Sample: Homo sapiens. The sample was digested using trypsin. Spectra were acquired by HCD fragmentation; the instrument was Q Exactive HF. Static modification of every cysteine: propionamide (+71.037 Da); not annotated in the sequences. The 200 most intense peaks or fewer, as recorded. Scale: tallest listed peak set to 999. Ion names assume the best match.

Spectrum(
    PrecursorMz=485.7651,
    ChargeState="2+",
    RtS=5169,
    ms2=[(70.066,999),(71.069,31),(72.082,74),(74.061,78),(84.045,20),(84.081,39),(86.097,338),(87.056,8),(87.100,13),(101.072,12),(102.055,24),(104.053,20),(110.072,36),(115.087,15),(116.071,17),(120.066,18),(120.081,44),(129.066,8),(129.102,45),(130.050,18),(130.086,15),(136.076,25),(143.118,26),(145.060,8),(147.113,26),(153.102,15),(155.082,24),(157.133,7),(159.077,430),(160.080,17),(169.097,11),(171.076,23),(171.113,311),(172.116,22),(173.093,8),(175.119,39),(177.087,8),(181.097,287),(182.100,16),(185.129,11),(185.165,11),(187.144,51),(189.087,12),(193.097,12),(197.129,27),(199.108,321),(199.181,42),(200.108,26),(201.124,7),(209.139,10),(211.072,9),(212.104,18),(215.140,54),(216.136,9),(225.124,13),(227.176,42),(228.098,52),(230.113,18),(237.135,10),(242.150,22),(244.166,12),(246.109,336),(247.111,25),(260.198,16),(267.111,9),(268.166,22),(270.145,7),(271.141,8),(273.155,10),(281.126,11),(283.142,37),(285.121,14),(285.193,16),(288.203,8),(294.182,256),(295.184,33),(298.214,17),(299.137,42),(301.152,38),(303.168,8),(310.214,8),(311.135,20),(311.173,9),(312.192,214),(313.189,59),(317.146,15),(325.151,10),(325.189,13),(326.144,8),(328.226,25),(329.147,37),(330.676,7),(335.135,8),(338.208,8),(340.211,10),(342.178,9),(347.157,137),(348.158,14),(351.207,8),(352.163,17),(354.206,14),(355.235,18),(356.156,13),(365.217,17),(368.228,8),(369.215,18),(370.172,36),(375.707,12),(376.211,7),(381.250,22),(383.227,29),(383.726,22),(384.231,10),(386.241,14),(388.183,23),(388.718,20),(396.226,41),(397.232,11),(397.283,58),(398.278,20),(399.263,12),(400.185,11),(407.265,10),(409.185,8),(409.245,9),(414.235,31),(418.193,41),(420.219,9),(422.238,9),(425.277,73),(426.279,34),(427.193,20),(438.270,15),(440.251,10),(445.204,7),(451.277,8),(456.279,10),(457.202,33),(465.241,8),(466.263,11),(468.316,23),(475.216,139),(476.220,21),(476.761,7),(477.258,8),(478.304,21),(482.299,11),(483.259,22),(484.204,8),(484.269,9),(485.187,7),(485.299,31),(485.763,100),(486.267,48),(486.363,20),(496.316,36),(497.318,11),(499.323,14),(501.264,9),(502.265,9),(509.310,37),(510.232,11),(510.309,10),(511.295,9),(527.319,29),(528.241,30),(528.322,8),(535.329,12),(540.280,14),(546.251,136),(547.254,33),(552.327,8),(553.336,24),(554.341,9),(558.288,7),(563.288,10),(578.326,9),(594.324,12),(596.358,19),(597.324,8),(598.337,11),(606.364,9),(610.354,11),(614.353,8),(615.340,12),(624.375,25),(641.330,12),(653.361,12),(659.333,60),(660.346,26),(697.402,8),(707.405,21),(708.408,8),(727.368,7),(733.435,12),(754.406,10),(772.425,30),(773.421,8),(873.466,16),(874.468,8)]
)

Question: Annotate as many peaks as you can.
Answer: [(147.11, "y1"), (659.33, "y6"), (772.43, "y7"), (199.11, "b2"), (312.19, "b3"), (383.23, "b4"), (511.30, "b5"), (129.10, "y1-H2O"), (130.09, "y1-NH3"), (216.14, "y2-H2O"), (641.33, "y6-H2O"), (754.41, "y7-H2O"), (181.10, "b2-H2O"), (294.18, "b3-H2O"), (365.22, "b4-H2O"), (74.06, "a1"), (171.11, "a2"), (355.24, "a4"), (476.76, "p-H2O²⁺"), (477.26, "p-NH3²⁺"), (485.76, "p²⁺"), (157.13, "internal-IA-CO"), (185.13, "internal-IA"), (313.19, "internal-IAQ"), (70.07, "imm. P"), (84.05, "imm. E-H2O"), (84.08, "imm. K-NH3"), (86.10, "imm. L/I"), (101.07, "imm. Q"), (102.06, "imm. E"), (71.07, "imm. P 13C"), (87.10, "imm. L/I 13C"), (172.12, "a2 13C"), (182.10, "b2-H2O 13C"), (295.18, "b3-H2O 13C"), (384.23, "b4 13C"), (486.27, "p²⁺ 13C")]

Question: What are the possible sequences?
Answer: TPIAQPESK
Posterior probability: 85%
Other candidates: other 15%

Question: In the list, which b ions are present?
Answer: b2, b3, b4 and b5.

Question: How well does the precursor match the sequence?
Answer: Theory gives m/z 485.7638; the error is then +2.6 ppm.

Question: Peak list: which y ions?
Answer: y1, y6 and y7.